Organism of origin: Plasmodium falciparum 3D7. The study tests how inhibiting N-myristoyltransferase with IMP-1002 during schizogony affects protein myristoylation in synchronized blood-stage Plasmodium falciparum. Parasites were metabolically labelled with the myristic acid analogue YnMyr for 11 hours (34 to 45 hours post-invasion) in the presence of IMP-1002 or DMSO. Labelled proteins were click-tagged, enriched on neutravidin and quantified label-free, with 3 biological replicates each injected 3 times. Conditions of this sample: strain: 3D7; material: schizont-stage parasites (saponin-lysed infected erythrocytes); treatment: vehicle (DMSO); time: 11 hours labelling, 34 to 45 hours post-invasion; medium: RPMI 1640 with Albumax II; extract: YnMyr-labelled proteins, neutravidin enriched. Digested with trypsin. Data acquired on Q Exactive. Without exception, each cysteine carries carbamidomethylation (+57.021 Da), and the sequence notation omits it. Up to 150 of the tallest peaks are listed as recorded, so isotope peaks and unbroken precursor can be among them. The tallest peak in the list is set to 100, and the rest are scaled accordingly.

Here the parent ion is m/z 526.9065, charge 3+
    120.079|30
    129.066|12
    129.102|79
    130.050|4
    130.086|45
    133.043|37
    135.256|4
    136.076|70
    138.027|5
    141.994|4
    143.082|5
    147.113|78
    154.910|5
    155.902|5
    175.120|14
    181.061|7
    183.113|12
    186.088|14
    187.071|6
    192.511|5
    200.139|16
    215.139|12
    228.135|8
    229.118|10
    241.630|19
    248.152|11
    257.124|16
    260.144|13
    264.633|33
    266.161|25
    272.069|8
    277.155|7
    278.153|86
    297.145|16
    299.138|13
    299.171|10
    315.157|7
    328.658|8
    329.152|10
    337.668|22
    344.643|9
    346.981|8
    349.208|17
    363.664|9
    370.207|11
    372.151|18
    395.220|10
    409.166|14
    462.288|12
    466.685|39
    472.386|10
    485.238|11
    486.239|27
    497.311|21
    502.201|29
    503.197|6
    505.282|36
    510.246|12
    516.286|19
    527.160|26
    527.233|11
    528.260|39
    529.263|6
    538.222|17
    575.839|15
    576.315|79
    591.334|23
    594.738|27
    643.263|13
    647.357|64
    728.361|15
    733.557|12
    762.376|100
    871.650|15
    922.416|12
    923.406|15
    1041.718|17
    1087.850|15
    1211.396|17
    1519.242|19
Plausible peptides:
- HKFDECDAANIMK - high, 99%
Precursor neutral mass: 1577.698 Da
Order taken from the database: H1-K2, F3-D4
Identified fragments: 120.079 Imm-F; 129.102 y1-H2O; 130.086 y1-NH3; 133.043 Imm-C(cam); 143.082 int AA; 147.113 y1; 186.088 int AN; 187.071 int DA; 200.139 int NI-CO; 228.135 int NI; 248.152 b2-H2O; 257.124 int AAN; 260.144 y2-H2O; 264.633 b4++; 266.161 b2; 278.153 y2; 299.171 int ANI; 329.152 b5++; 370.207 int AANI; 372.151 int DAAN; 395.220 b3-H2O; 409.166 b6++; 466.685 b7++; 502.201 b8++; 505.282 y4; 510.246 b4-H2O; 576.315 y5; 594.738 b10++; 647.357 y6; 762.376 y7; 922.416 y8